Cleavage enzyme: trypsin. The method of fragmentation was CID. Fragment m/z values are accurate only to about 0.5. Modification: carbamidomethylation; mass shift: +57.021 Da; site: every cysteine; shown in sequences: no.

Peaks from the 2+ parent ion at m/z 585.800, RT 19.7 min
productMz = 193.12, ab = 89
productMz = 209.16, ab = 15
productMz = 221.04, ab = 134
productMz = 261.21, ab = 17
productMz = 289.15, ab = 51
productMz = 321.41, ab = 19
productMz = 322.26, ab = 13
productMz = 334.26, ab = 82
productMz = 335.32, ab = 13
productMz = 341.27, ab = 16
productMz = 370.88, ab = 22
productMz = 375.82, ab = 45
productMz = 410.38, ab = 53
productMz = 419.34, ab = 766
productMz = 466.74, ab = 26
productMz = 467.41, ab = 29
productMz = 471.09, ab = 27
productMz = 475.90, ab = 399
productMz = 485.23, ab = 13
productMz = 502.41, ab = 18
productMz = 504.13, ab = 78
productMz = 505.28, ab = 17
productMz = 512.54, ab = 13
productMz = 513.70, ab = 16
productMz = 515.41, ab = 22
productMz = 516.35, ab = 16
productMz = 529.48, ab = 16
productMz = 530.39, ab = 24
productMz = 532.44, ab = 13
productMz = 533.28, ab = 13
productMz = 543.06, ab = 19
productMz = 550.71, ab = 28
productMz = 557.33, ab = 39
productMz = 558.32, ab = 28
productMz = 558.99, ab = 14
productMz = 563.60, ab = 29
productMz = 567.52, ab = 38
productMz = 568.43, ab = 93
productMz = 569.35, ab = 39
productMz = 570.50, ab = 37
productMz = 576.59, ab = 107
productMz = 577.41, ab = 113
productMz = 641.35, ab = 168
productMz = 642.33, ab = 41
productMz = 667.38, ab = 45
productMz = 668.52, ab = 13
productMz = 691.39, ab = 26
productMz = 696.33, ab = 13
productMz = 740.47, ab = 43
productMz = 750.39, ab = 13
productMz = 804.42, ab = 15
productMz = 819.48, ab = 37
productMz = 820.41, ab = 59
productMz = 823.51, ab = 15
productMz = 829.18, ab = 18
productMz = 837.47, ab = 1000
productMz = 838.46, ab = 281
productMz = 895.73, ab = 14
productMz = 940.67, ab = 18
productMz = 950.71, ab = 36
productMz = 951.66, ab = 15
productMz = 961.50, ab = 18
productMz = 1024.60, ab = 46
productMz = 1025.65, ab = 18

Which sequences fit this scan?
GYLPVHNNEK, 0.99

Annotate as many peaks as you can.
193.12 a2+, 221.04 b2+, 334.26 b3+, 370.88 y6++, 419.34 y7++, 475.90 y8++, 530.39 b5+, 557.33 y9++, 576.59 precursor-H2O++, 641.35 y5+, 642.33 y5+ isotope, 667.38 b6+, 668.52 b6+ isotope, 740.47 y6+, 819.48 y7-H2O+, 820.41 y7-NH3+, 837.47 y7+, 838.46 y7+ isotope, 950.71 y8+, 951.66 y8+ isotope, 1024.60 b9+, 1025.65 b9+ isotope

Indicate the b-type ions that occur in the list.
b2, b3, b5, b6 and b9.